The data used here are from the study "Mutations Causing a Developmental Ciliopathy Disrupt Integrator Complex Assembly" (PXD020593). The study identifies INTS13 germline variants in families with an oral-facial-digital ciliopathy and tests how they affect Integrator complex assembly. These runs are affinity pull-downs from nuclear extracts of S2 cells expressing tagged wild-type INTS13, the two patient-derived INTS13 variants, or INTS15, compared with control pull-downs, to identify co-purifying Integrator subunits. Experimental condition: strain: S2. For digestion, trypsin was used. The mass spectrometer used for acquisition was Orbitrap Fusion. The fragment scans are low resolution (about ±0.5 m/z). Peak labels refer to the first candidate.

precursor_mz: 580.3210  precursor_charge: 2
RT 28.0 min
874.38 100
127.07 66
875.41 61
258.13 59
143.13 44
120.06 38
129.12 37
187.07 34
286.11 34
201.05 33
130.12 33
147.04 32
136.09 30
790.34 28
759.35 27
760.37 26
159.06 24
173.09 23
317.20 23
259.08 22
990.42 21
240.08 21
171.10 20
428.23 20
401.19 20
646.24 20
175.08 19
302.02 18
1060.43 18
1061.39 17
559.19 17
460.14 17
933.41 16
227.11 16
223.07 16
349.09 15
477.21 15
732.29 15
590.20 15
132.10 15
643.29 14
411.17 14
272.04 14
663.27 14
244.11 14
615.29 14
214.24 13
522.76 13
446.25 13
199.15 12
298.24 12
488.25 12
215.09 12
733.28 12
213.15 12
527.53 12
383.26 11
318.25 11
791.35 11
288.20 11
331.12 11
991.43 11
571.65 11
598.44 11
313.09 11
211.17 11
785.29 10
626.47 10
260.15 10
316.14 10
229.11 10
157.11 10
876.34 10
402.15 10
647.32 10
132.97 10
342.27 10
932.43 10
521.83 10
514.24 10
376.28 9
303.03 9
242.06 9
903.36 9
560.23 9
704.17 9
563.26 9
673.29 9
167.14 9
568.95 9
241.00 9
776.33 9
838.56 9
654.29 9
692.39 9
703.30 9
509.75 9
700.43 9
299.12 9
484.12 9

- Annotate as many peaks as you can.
  y_1 +K (147.04) | y_2 +I (260.15) | y_3 +G (317.20) | y_4 +E (446.25) | y_6 +SL (646.24) | y_7 +L (759.35) | y_8 +D (874.38) | y_9 +W (1060.43) | b_2 +VW (286.11) | b_3 +D (401.19) | b_4 +L (514.24) | y_1-H2O (129.12) | y_4-H2O (428.23) | a_2 (258.13) | imm. W (159.06) | y_6 isotope (647.32) | y_8 isotope (875.41)

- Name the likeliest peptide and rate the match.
  1. VWDLSLEGIK [99%]

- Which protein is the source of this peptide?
  Ribosome biogenesis protein WDR12 homolog (CG6724, Q9VKQ3, Drosophila melanogaster), residues 277 to 286 (not unique: other genes encoding it, 1).

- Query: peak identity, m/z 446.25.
  m/z 446.25 = y_4; the last 4 residues (EGIK), charge 1+.